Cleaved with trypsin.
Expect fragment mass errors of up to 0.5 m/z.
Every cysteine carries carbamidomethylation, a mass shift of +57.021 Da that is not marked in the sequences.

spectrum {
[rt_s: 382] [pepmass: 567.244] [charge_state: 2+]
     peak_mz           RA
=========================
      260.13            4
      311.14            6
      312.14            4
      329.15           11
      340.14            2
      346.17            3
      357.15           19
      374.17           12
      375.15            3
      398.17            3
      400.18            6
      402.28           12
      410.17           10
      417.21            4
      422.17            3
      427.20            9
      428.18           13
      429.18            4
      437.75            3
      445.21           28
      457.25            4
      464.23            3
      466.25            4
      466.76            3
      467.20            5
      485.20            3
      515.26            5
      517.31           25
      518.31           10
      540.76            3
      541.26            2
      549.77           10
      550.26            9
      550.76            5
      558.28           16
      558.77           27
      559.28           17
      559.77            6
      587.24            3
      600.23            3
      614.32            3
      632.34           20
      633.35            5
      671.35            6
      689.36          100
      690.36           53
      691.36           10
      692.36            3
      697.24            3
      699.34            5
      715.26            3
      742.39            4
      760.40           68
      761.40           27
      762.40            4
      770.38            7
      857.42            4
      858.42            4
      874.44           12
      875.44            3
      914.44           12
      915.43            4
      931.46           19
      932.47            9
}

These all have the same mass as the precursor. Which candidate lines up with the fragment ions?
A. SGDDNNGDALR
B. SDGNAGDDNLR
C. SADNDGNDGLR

The answer is B.

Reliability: 99%
Fragment ions: [(260.13, "b3"), (346.17, "a4"), (357.15, "b4-NH3"), (374.17, "b4"), (375.15, "b4 isotope"), (402.28, "y3"), (417.21, "a5"), (427.20, "b5-H2O"), (428.18, "b5-NH3"), (429.18, "b5-NH3 isotope"), (437.75, "y8++"), (445.21, "b5"), (466.25, "y9++"), (485.20, "b6-NH3"), (517.31, "y4"), (518.31, "y4 isotope"), (558.28, "precursor-H2O++"), (600.23, "b7-NH3"), (614.32, "y5-H2O"), (632.34, "y5"), (633.35, "y5 isotope"), (671.35, "y6-H2O"), (689.36, "y6"), (690.36, "y6 isotope"), (715.26, "b8-NH3"), (742.39, "y7-H2O"), (760.40, "y7"), (761.40, "y7 isotope"), (857.42, "y8-NH3"), (874.44, "y8"), (875.44, "y8 isotope"), (914.44, "y9-NH3"), (915.43, "y9-NH3 isotope"), (931.46, "y9"), (932.47, "y9 isotope")]